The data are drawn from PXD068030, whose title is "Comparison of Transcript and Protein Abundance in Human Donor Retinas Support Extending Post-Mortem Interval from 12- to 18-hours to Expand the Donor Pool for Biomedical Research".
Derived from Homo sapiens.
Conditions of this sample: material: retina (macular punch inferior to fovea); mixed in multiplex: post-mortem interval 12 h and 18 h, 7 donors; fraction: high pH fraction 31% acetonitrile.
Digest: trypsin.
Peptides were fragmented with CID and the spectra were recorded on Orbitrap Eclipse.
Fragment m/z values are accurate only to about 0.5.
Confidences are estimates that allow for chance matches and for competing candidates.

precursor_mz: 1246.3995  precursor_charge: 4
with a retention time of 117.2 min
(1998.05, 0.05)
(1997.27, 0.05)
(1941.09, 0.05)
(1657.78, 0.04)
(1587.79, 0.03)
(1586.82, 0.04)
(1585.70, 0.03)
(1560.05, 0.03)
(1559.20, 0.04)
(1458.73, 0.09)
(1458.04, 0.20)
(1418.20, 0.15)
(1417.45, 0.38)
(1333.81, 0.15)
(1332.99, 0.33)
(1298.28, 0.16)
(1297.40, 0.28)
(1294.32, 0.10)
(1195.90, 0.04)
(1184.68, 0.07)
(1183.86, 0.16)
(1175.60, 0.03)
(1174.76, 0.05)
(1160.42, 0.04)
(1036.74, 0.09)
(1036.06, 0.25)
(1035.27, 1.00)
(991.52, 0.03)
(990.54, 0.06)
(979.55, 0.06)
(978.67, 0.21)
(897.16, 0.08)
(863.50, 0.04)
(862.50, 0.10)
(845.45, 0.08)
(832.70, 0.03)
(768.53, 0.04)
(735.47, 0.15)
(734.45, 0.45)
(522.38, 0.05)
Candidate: [+304.2071]-RGPEC[+57.0215]VQYLQQEYLPSLQVAPEIIQEFC[+57.0215]QALQQPDAK[+304.2071]
Certainty: 0.90
Alternative assignments: none found
Modified residues: a TMTpro tag on the N-terminus, carbamidomethylation on C5, carbamidomethylation on C28 and a TMTpro tag on K37
Bonds covered: 14 of 36
Marked peaks: 522.38 [y2] | 734.45 [y4] | 735.47 [y4 M+1] | 768.53 [b10^2+] | 832.70 [b11^2+] | 845.45 [y5-NH3] | 862.50 [y5] | 863.50 [y5 M+1] | 897.16 [b12^2+] | 978.67 [b13^2+] | 990.54 [y6] | 991.52 [y6 M+1] | 1035.27 [b14^2+] | 1160.42 [y17^2+] | 1174.76 [y8] | 1175.60 [y8 M+1] | 1183.86 [b17^2+] | 1195.90 [y18^2+] | 1297.40 [b19^2+] | 1332.99 [b20^2+] | 1458.04 [y23^2+] | 1559.20 [b24^2+] | 1586.82 [y25-H2O^2+] | 1997.27 [b31^2+]